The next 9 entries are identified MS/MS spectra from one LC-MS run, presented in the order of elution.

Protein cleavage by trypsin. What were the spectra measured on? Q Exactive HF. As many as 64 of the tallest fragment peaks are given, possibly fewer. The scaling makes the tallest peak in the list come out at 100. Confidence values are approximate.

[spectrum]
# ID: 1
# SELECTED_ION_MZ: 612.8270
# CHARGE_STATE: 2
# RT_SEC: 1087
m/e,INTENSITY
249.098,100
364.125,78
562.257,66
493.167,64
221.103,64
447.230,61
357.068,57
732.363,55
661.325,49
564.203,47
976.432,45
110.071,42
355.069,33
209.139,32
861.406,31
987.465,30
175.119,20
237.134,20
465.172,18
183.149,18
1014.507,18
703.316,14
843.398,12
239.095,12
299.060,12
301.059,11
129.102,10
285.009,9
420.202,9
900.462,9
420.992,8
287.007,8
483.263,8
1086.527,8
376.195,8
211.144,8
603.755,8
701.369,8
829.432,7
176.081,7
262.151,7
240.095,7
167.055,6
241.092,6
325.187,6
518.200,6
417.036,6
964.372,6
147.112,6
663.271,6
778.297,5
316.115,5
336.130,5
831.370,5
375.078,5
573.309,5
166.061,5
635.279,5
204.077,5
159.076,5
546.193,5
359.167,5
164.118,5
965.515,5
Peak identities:
- y1, 175.119
- a2, 183.149
- b2, 211.144
- b3, 325.187
- y5, 573.309
- y6, 701.369
- y7, 829.432
- y8, 900.462
- y9, 1014.507
Putative IDs:
- PLNAQQQAAQR | probable, 90%
Modifications: none | Molecular formula: C50H85N19O17 | Mass error: +1.9 ppm | Matched intensity: 8% | Precursor neutral mass: 1223.639 Da

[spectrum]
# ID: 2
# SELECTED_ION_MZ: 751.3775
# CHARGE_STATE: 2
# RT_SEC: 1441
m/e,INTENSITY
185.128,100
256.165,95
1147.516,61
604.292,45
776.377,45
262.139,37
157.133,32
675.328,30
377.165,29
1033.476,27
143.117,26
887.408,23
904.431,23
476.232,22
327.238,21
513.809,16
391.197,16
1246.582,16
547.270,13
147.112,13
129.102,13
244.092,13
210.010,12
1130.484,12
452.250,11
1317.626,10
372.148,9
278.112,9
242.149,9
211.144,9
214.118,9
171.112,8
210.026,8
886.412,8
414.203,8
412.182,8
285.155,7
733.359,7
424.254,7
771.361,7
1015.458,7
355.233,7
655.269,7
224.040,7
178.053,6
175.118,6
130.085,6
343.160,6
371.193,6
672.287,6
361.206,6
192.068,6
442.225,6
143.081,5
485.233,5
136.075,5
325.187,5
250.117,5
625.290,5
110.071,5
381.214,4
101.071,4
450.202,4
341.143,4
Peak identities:
- imm(Q), 101.071
- y1-18, 129.102
- y1-17, 130.085
- int AA, 143.081
- int AV-28, 143.117
- y1, 147.112
- a2, 157.133
- int AV, 171.112
- b2, 185.128
- int VN, 214.118
- int AAV, 242.149
- int NE, 244.092
- b3, 256.165
- y2, 262.139
- int AVN, 285.155
- a4, 327.238
- int VNE, 343.160
- b4, 355.233
- int NEQ, 372.148
- y3, 377.165
- b5-17, 452.250
- y4, 476.232
- y5, 547.270
- y6, 604.292
- y7, 675.328
- y8, 776.377
- y9-17, 887.408
- y9, 904.431
- y10-18, 1015.458
- y10, 1033.476
- y11-17, 1130.484
- y11, 1147.516
- y12, 1246.582
- y13, 1317.626
Putative IDs:
- IAAVNEQTAGAVDDK | confident, 99%
Modifications: none | Molecular formula: C62H104N18O25 | Mass error: -1.0 ppm | Matched intensity: 79% | Precursor neutral mass: 1500.740 Da

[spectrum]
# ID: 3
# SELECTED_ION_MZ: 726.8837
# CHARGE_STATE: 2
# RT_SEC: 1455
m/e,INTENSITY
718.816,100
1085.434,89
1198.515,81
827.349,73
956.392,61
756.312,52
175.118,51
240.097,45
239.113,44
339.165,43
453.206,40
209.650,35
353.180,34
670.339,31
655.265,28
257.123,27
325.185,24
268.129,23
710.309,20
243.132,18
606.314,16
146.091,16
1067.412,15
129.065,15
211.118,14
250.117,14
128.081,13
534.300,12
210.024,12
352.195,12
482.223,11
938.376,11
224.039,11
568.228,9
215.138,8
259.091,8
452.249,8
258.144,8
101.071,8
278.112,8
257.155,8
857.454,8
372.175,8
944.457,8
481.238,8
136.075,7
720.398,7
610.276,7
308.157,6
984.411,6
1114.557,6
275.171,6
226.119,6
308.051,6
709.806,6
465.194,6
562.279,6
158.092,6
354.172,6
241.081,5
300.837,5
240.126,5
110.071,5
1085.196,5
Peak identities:
- imm(Q), 101.071
- imm(H), 110.071
- imm(Y), 136.075
- y1-17, 158.092
- y1, 175.118
- y2-17, 257.155
- y6-17^2+, 352.195
- y4, 534.300
- y11^2+, 670.339
- y6, 720.398
- y7, 857.454
- y9, 1114.557
Putative IDs:
- IPQQEHSVPYVR | probable, 90%
Modifications: none | Molecular formula: C65H101N19O19 | Mass error: +0.5 ppm | Matched intensity: 12% | Precursor neutral mass: 1451.753 Da
Probable co-eluting peptide: QQIEEATSDYDR [z=2] - b2 257.123, y3 453.206, y4 568.228, y5 655.265, y6 756.312, y7 827.349, y8 956.392, y9 1085.434, y10 1198.515

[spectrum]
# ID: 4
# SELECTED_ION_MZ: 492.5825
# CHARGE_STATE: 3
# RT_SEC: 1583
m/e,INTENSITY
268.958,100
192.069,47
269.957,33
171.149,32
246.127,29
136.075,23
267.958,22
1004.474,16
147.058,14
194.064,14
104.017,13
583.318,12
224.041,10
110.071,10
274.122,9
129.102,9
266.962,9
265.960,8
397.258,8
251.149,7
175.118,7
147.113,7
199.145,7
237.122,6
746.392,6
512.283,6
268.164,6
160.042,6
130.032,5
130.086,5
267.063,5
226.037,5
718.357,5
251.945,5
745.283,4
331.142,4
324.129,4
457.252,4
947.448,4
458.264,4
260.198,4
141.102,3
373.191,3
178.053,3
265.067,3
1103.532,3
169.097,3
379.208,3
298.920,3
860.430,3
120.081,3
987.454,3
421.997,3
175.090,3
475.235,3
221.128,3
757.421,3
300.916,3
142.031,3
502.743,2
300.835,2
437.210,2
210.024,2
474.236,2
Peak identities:
- imm(H), 110.071
- y1-18, 129.102
- y1-17, 130.086
- imm(Y), 136.075
- y1, 147.113
- a2, 171.149
- b2, 199.145
- y2, 260.198
- int ADH, 324.129
- int C[+71.0371]VG, 331.142
- b3, 373.191
- y3, 397.258
- y8^2+, 474.236
- y9^2+, 502.743
- y4, 512.283
- y5, 583.318
- y6, 746.392
- y7, 860.430
- y8, 947.448
- y9-17, 987.454
- y9, 1004.474
- y10, 1103.532
Putative IDs:
- VVC[+71.0371]VGSNYADHIK | probable, 90%
Precursor neutral mass: 1474.726 Da

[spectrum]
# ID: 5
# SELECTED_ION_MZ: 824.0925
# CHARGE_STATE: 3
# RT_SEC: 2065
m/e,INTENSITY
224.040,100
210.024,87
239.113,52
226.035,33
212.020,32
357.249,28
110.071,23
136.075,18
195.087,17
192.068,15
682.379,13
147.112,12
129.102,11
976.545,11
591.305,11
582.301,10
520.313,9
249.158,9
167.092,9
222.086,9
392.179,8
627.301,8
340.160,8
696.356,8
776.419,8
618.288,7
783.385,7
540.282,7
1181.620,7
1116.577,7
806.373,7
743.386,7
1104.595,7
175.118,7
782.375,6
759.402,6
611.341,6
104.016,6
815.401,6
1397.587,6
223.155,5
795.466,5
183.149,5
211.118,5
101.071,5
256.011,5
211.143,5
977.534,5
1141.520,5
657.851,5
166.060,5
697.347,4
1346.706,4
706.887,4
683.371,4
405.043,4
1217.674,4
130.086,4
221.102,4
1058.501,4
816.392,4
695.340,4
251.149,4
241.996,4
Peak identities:
- imm(Q), 101.071
- imm(H), 110.071
- y1-18, 129.102
- y1-17, 130.086
- imm(Y), 136.075
- y1, 147.112
- a2, 211.118
- b2-18, 221.102
- b2, 239.113
- b3, 340.160
- y3, 357.249
- y4, 520.313
- b5, 540.282
- b11-18^2+, 618.288
- b11^2+, 627.301
- b7, 696.356
- y6-17, 759.402
- y6, 776.419
- b14-18^2+, 782.375
- b8-18, 815.401
- y8, 976.545
- y9, 1104.595
- y19^2+, 1116.577
- y10, 1217.674
- y11, 1346.706
Putative IDs:
- THTTVVGHYQELQSIQQYPIK | confident, 99%
Modifications: none | Molecular formula: C111H172N30O34 | Mass error: -3.9 ppm | Matched intensity: 35% | Precursor neutral mass: 2469.256 Da

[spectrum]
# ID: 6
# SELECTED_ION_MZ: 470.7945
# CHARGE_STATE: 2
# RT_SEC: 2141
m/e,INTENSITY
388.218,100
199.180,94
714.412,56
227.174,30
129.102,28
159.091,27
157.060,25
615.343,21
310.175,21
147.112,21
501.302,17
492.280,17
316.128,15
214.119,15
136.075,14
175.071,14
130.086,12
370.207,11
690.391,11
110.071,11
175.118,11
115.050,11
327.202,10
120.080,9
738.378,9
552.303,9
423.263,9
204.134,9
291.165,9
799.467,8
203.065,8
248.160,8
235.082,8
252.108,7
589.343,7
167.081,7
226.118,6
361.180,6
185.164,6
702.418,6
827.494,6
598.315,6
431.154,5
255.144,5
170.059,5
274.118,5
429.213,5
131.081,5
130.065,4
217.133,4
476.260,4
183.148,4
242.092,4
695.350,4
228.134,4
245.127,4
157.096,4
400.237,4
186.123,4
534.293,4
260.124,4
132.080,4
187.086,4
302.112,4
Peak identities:
- y1-18, 129.102
- y1-17, 130.086
- y1, 147.112
- y2-18, 186.123
- a2, 199.180
- y2, 204.134
- int VN, 214.119
- b2, 227.174
- int NL, 228.134
- y3, 291.165
- int IVN, 327.202
- y4-18, 370.207
- y4, 388.218
- b4-17, 423.263
- y5, 501.302
- y6-17, 598.315
- y6, 615.343
- y7, 714.412
- y8, 827.494
Putative IDs:
- LIVNLPSGK | confident, 99%
Modifications: none | Molecular formula: C43H77N11O12 | Mass error: -0.9 ppm | Matched intensity: 56% | Precursor neutral mass: 939.574 Da

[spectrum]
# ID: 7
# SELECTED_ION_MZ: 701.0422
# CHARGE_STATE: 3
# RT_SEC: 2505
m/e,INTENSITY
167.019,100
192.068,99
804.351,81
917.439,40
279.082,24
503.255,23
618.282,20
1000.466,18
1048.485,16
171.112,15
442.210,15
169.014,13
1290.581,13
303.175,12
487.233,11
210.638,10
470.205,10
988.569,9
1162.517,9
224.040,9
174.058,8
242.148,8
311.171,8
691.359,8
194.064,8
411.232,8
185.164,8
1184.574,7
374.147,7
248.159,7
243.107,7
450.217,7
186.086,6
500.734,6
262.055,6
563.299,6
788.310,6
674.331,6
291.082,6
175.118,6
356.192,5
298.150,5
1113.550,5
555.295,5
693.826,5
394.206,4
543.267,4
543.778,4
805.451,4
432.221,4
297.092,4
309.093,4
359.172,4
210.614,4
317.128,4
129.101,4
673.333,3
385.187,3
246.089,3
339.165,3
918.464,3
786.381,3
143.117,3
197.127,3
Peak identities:
- y1-18, 129.101
- a2, 185.164
- y2, 248.159
- y7-17^2+, 394.206
- y4, 450.217
- b9^2+, 500.734
- y5, 563.299
- y6-17, 674.331
- y6, 691.359
- b17-18^2+, 918.464
- y9, 988.569
- b9, 1000.466
- b10, 1113.550
- b11, 1184.574
Putative IDs:
- LVGRDEQSDIALLQLSDTK | probable, 90%
Modifications: none | Molecular formula: C89H153N25O33 | Mass error: -0.7 ppm | Matched intensity: 13% | Precursor neutral mass: 2100.105 Da

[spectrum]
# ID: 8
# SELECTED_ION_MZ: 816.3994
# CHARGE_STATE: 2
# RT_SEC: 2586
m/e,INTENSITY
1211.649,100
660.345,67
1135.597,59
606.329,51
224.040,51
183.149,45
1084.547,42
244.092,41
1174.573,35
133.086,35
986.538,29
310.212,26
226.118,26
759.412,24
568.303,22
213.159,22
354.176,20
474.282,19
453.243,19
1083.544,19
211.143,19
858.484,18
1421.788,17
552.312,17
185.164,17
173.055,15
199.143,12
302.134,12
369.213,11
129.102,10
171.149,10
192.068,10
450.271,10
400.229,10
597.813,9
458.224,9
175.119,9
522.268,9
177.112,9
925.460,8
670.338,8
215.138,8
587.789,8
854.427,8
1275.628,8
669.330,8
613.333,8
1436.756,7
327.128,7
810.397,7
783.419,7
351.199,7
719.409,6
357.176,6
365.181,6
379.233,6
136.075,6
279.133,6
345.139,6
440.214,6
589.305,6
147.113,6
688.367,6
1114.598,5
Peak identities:
- y1-18, 129.102
- y1, 147.113
- b2, 173.055
- b3, 244.092
- b4, 357.176
- y3, 365.181
- b5-18, 440.214
- b5, 458.224
- y10^2+, 587.789
- y10, 1174.573
- y11, 1275.628
Putative IDs:
- DGALTPEEVQQVMSK | probable, 90%
Modifications: none | Molecular formula: C68H114N18O26S | Mass error: -1.8 ppm | Matched intensity: 13% | Precursor neutral mass: 1630.784 Da

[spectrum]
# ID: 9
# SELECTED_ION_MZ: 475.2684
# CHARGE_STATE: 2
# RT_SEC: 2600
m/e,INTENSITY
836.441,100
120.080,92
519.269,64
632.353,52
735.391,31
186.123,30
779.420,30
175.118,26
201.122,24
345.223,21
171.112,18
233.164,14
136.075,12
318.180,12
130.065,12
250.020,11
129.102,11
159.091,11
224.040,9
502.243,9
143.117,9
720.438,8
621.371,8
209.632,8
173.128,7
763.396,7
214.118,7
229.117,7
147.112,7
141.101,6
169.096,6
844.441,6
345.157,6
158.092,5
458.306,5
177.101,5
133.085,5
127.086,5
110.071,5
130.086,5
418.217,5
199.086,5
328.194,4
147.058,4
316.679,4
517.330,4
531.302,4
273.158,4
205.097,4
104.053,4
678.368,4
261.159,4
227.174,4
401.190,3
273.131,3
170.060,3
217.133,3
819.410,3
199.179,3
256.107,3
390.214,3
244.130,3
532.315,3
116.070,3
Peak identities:
- imm(F), 120.080
- a2, 143.117
- y1-17, 158.092
- b2, 171.112
- y1, 175.118
- int GF-28, 177.101
- int GF, 205.097
- int FL-28, 233.164
- int FL, 261.159
- y5^2+, 316.679
- b3, 318.180
- y3-17, 328.194
- int LC[+71.0371]G, 345.157
- y3, 345.223
- y6^2+, 390.214
- y4-17, 502.243
- y4, 519.269
- y5, 632.353
- y6, 779.420
- y7-17, 819.410
- y7, 836.441
Putative IDs:
- IGFLC[+71.0371]GIR | probable, 90%
Precursor neutral mass: 948.522 Da